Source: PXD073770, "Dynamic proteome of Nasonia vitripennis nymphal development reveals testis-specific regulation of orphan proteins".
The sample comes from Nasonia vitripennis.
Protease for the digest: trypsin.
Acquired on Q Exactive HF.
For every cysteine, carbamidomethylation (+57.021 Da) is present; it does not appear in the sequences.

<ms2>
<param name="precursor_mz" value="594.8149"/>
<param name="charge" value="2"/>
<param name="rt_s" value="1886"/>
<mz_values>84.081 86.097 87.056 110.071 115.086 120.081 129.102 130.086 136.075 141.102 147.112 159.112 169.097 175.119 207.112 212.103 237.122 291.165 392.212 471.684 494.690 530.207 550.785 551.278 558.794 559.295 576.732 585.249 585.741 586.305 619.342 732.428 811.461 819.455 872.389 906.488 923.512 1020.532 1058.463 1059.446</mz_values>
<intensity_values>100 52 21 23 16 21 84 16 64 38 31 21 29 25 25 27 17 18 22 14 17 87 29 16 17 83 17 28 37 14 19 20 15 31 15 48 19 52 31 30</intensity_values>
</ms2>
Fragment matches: Imm-K-NH3 84.081, Imm-L/I 86.097, Imm-N 87.056, y1-H2O 129.102, y1-NH3 130.086, a2 141.102, y1 147.112, b2 169.097, y3 291.165, y4 392.212, y11-NH3^2 550.785, y11^2 559.295, prec-NH3^2 586.305, y6 619.342, y7 732.428, y8 819.455, y9 906.488, y10 1020.532
ID: APNSSLNLTGSK (99%)
Mods: none
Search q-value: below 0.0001
Measured neutral mass: 1187.615 Da
Residues whose order the peaks leave open: N7-L8, G10-S11